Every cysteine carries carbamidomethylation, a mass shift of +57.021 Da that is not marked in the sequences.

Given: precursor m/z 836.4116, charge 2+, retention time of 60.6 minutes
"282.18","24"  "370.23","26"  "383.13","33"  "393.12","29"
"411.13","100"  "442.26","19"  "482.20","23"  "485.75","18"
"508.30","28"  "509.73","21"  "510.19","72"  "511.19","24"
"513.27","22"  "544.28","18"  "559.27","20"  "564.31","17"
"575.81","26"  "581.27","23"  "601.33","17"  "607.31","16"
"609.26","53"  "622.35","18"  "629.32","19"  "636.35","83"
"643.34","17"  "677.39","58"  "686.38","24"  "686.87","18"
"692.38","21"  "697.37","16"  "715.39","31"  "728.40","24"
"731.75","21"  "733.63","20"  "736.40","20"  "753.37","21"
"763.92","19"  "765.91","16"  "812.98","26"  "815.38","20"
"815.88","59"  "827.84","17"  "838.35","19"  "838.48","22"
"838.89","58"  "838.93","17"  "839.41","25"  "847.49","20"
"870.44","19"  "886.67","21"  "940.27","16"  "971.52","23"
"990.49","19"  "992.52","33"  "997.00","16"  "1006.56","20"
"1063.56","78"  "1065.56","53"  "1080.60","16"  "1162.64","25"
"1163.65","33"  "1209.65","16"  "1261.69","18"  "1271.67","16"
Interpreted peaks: {"y(6)": 677.39, "y(8)": 847.49, "y(10)": 1063.56, "y(11)": 1162.64, "y(12)": 1261.69, "b(3)": 411.13, "b(4)": 510.19, "b(5)": 609.26, "y(12)-H2O++": 622.35, "b(3)-H2O": 393.12, "a(3)": 383.13, "a(4)": 482.20, "a(5)": 581.27, "y(11) iso1": 1163.65}
Best match: CSYVVTN(deam)GLGINVFK
Certainty: 0.75
Runners-up: other, 0.25
Precursor neutral mass: 1670.809 Da

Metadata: Sample conditions: organism: Macaca fascicularis; material: sperm. Proteins were digested with trypsin. Instrument: timsTOF Pro.